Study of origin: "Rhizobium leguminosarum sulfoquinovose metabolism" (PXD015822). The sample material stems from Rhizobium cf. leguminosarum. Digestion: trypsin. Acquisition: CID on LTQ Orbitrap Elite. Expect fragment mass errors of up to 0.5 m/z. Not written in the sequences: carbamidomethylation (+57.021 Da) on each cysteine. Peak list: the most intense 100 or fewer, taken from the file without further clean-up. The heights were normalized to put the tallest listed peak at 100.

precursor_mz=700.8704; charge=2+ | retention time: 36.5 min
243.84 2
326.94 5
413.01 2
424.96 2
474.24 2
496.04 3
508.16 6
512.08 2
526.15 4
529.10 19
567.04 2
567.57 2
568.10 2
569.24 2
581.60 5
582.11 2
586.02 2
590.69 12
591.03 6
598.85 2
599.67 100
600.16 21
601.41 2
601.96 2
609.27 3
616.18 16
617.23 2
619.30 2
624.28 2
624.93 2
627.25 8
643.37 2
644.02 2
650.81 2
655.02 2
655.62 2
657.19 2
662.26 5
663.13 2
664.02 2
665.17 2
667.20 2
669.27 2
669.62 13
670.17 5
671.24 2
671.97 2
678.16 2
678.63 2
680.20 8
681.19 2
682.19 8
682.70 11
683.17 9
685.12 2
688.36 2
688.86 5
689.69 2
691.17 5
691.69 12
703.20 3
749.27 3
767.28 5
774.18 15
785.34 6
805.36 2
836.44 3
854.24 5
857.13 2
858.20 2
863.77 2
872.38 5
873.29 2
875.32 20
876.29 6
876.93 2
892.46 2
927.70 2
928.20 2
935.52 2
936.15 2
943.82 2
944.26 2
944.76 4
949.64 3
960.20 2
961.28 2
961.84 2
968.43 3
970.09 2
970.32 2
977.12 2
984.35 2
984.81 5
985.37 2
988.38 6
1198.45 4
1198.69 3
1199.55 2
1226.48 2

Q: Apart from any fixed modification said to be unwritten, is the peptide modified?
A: No, nothing to report.

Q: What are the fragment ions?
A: 599.67 -> y12 2+, 875.32 -> y9, 529.10 -> y5, 616.18 -> y6, 774.18 -> y8, 691.69 -> parent-H2O 2+, 590.69 -> y12-H2O 2+, 680.20 -> b7-H2O, 627.25 -> b6, 988.38 -> y10, 876.29 -> y9 13C, 785.34 -> b8, 508.16 -> b5-H2O, 872.38 -> b9, 767.28 -> b8-H2O, 526.15 -> b5, 703.20 -> y7, 609.27 -> b6-H2O, 617.23 -> y6 13C, 681.19 -> b7-H2O 13C, 873.29 -> b9 13C

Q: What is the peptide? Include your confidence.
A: TTPILTASSPEGAR (0.99)